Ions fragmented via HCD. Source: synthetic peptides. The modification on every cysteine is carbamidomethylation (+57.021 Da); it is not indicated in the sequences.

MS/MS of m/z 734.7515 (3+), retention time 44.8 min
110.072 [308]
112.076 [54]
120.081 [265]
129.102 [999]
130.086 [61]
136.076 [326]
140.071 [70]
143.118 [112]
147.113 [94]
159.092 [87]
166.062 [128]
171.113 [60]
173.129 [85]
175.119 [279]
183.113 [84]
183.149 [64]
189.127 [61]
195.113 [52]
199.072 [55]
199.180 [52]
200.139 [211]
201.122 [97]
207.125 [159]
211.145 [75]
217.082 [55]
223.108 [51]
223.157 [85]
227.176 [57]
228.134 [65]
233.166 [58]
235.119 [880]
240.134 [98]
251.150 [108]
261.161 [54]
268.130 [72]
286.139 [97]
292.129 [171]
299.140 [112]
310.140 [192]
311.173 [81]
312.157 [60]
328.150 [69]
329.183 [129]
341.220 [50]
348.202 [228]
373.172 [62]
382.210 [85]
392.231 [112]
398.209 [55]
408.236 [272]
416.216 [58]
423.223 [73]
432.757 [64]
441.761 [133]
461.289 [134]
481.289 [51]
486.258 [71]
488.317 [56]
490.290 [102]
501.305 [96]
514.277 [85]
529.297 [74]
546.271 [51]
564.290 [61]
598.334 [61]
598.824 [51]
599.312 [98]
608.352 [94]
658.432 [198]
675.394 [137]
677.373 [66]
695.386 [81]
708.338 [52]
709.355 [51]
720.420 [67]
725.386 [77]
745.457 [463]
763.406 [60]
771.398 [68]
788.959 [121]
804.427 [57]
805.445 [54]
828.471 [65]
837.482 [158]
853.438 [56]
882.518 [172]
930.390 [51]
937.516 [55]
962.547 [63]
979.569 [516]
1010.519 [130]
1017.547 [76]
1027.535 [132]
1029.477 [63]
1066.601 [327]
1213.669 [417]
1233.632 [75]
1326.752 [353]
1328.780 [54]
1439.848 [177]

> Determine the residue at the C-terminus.
Arginine [R].

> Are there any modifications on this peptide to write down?
Modifications to report: none.

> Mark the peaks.
175.119 y_1 +R | 488.317 y_4 +SLL | 658.432 y_6 +GL | 745.457 y_7 +S | 882.518 y_8 +H | 441.761 y_8^2+ | 979.569 y_9 +P | 490.290 y_9^2+ | 1066.601 y_10 +S | 1213.669 y_11 +F | 1326.752 y_12 +L | 1439.848 y_13 +L | 720.420 y_13^2+ | 788.959 y_14^2+ +H | 837.482 y_15^2+ +P | 200.139 b_2 +AK | 329.183 b_3 +E | 416.216 b_4 +S | 529.297 b_5 +L | 763.406 b_7 +PH | 382.210 b_7^2+ | 432.757 y_8-18^2+ | 962.547 y_9-17 | 481.289 y_9-18^2+ | 598.334 y_11-18^2+ | 598.824 y_11-17^2+ | 828.471 y_15-18^2+ | 183.113 b_2-17 | 311.173 b_3-18 | 312.157 b_3-17 | 398.209 b_4-18 | 608.352 b_6-18 | 501.305 a_5 | 143.118 internal-GL-28 | 171.113 internal-GL | 173.129 internal-SL-28 | 183.149 internal-LP-28 | 199.072 internal-ES-18 | 199.180 internal-LL-28 | 201.122 internal-SL | 207.125 internal-PH-28 | 211.145 internal-LP | 217.082 internal-ES | 223.157 internal-HL-28 | 227.176 internal-LL | 233.166 internal-LF-28 | 235.119 internal-PH | 251.150 internal-HL | 261.161 internal-LF | 348.202 internal-LPH | 461.289 internal-LPHL | 695.386 internal-PHLLFS | 110.072 Imm-H | 120.081 Imm-F

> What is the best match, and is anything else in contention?
AKESLPHLLFSPHSGLSLLR
Estimated probability: 99%
Other possibilities: nothing close

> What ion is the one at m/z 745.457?
m/z 745.457: y_7, the last 7 residues (SGLSLLR), charge 1+.

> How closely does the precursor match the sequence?
Theoretical m/z 734.7513; mass error +0.3 ppm.

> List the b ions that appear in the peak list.
b2, b3, b4, b5 and b7.

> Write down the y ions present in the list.
y1, y4, y6, y7, y8, y9, y10, y11, y12, y13, y14 and y15.